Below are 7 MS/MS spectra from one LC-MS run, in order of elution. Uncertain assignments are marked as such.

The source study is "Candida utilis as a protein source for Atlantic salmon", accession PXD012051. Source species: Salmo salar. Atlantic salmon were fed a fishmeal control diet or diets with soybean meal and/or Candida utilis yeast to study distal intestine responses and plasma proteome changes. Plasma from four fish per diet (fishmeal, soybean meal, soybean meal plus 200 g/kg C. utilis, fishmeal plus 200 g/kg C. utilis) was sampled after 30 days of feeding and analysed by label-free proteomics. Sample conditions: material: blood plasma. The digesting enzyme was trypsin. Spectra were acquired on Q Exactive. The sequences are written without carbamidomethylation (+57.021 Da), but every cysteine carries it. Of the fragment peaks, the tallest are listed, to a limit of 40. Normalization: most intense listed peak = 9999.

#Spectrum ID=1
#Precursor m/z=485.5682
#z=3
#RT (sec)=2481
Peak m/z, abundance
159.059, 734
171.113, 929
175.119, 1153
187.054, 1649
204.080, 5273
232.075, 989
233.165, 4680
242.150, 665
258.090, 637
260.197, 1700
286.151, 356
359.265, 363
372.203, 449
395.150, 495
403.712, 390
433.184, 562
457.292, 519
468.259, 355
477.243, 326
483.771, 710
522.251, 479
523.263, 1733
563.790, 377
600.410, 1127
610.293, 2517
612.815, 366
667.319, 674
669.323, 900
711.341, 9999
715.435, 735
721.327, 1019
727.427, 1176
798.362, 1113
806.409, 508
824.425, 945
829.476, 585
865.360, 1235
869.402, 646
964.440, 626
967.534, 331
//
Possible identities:
1. CAPCHNN[Deamidated]GLAVLK [high, 98%]
Precursor error: +1.5 ppm | Share of listed intensity explained: 26% | Source protein: Complement component C8 beta chain (c8b, A0A1S3R506) | Location: 1156-1168 | Precursor neutral mass: 1453.683 Da
Marked peaks: 204.080 = a2, 260.197 = y2, 600.410 = y6, 232.075 = b2, 715.435 = y7, 483.771 = y9++, 242.150 = internal GLA, 829.476 = y8, 395.150 = internal PCH, 563.790 = y10++, 359.265 = y3

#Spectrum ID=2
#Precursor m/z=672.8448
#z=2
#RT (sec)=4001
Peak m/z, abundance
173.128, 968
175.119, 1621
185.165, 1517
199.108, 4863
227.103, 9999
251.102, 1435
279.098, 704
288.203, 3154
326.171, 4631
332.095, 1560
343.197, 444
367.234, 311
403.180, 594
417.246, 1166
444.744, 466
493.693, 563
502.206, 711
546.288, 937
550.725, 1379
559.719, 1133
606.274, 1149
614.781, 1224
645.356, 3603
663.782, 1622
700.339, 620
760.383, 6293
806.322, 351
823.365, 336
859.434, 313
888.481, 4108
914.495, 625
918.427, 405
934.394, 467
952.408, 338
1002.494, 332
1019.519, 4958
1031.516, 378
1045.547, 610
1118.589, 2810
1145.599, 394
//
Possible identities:
1. [Delta:H(2)C(2)]-AEVMKDVEELR [fairly high, 90%]
Precursor error: -0.3 ppm | Share of listed intensity explained: 72% | Precursor neutral mass: 1343.675 Da
Marked peaks: 227.103 = b2, 760.383 = y6, 1019.519 = y8, 199.108 = a2, 326.171 = b3, 888.481 = y7, 645.356 = y5, 288.203 = y2, 1118.589 = y9, 175.119 = y1, 417.246 = y3, 546.288 = y4, 700.339 = b6, 444.744 = y7++, 343.197 = internal KDV, 1002.494 = y8-NH3

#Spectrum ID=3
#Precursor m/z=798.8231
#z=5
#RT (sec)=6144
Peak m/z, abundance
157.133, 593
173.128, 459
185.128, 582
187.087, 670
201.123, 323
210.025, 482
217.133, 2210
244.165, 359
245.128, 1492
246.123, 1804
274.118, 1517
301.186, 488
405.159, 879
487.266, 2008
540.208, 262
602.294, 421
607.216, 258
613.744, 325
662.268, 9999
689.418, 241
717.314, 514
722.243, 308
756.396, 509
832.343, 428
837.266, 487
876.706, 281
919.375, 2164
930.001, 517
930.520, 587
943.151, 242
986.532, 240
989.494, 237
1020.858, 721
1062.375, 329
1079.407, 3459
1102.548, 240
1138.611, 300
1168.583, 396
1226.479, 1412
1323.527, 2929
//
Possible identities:
1. LATSLSLENPHIEGNHDSTISLNTDRLEAAVSVATIAK isolated at M+2 [low, 50%]
2. LATSLSLENPHIEGNHDSTISLN[Deamidated]TDRLEAAVSVATIAK isolated at M+1 [very low, 5%]
3. anything else [low, 45%]
A deamidated peptide is hard to tell from a heavier isotope of the unmodified one.
Precursor neutral mass: 3989.079 Da (M+2 peak)
Marked peaks, taking the likeliest candidate: 157.133 = a2, 185.128 = b2, 930.001 = y18++, 201.123 = y2-NH3, 689.418 = y7

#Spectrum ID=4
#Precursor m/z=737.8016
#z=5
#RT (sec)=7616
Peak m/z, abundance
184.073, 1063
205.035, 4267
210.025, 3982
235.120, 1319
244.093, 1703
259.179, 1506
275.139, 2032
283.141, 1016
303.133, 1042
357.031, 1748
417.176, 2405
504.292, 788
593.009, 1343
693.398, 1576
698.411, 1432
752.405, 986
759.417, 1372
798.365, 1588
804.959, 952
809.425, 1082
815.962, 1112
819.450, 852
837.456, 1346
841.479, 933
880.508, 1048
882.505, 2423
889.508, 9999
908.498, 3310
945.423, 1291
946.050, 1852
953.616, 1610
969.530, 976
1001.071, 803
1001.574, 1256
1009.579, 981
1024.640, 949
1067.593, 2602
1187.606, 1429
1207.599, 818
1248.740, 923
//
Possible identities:
1. GVPHLFSVALSDNTLDQLPAN[Deamidated]VFSHAPLRDLVLK [medium, 70%]
2. anything else [very low, 30%]
Precursor neutral mass: 3683.972 Da
Marked peaks: 889.508 = y16++, 908.498 = b9, 1067.593 = y19++, 946.050 = y17++, 244.093 = internal DQ, 953.616 = y8, 698.411 = y12++, 837.456 = b8, 235.120 = internal PH, 1001.574 = y18-NH3++, 880.508 = y16-H2O++, 1024.640 = y9, 1248.740 = y11, 819.450 = b8-H2O, 1001.071 = y18-H2O++, 504.292 = b5

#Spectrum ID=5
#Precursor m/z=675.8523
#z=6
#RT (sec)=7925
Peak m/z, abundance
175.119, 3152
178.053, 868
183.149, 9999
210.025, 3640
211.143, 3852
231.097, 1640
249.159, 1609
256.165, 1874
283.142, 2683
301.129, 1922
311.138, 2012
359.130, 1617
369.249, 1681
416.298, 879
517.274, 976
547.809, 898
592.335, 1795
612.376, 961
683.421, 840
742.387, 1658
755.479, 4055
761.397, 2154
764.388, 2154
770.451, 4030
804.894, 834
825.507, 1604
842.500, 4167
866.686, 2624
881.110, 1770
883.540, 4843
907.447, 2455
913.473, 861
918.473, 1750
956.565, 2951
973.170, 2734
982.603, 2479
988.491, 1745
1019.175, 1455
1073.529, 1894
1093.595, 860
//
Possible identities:
1. VLPIYFVYHYLETTSRWNIMGLEEHNSPLELKR isolated at M+2 [medium, 70%]
2. VLPIYFVYHYLETTSRWN[Deamidated]IMGLEEHNSPLELKR isolated at M+1 [very low, 15%]
A deamidated peptide is hard to tell from a heavier isotope of the unmodified one.
Source protein: Complement C5 isoform X1 (c5, A0A1S3PRG9) | Location: 1030-1062 | Precursor neutral mass: 4049.070 Da (M+2 peak)
Marked peaks, taking the likeliest candidate: 842.500 = y7, 755.479 = y6, 175.119 = y1, 956.565 = y8, 761.397 = y13++, 918.473 = y23+++, 416.298 = y3, 1093.595 = y9

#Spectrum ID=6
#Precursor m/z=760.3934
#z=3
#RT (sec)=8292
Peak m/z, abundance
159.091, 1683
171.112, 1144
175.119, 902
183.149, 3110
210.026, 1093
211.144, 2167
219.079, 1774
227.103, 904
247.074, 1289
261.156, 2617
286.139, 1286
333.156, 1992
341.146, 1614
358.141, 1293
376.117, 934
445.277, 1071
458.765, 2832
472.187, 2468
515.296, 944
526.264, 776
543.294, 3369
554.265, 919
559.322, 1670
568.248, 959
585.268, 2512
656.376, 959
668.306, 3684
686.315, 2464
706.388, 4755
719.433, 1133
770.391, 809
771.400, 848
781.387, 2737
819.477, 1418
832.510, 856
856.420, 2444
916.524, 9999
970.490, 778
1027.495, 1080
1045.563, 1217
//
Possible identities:
1. NPEMITIGIDM[Oxidation]EPIFNAINK isolated at M+3 [fairly high, 90%]
Share of listed intensity explained: 79% | Source protein: Apolipoprotein B-100 (LOC106571178, A0A1S3M854) | Location: 2677-2696 | Precursor neutral mass: 2278.158 Da (M+3 peak)
Marked peaks: 916.524 = y8, 706.388 = y6, 668.306 = b6-H2O, 543.294 = internal PIFNA, 183.149 = internal PI-CO, 458.765 = y8++, 781.387 = b7-H2O, 261.156 = y2, 585.268 = b5, 472.187 = b4, 686.315 = b6, 856.420 = b8, 211.144 = internal PI, 333.156 = internal FNA, 559.322 = y5, 341.146 = b3, 819.477 = y7, 358.141 = internal PEM, 286.139 = internal GID, 1045.563 = y9, 171.112 = internal IG, 445.277 = y4, 568.248 = b5-NH3, 656.376 = internal PIFNAI, 227.103 = internal PE

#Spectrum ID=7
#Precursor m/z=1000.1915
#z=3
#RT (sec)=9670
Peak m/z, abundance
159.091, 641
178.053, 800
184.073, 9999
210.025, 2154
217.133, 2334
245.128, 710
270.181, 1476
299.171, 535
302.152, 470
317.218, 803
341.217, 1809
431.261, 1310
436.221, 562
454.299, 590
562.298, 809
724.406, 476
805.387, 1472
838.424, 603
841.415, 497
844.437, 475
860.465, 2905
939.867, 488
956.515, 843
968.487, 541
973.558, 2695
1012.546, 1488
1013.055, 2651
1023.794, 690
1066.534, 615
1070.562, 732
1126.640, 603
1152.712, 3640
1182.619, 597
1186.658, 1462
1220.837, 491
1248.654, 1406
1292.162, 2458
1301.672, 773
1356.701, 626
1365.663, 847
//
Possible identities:
1. LGPFSNELDNPLREIDNVIGQLMNGLK isolated at M+2 [low, 40%]
2. LGPFSN[Deamidated]ELDNPLREIDNVIGQLMNGLK isolated at M+1 [very low, 30%]
3. LGPFSNELDN[Deamidated]PLREIDNVIGQLMNGLK isolated at M+1 [very low, 20%]
A deamidated peptide is hard to tell from a heavier isotope of the unmodified one.
Precursor neutral mass: 2997.553 Da (M+2 peak)
Marked peaks, taking the likeliest candidate: 860.465 = y8, 973.558 = y9, 1013.055 = y18++ isotope, 1012.546 = y18++, 270.181 = internal VIG, 1186.658 = y11, 431.261 = y4, 956.515 = y9-NH3, 562.298 = y5, 317.218 = y3, 1301.672 = y12, 1356.701 = y24-NH3++, 1182.619 = y21-NH3++, 299.171 = internal IGQ, 841.415 = b8-NH3, 302.152 = internal GPF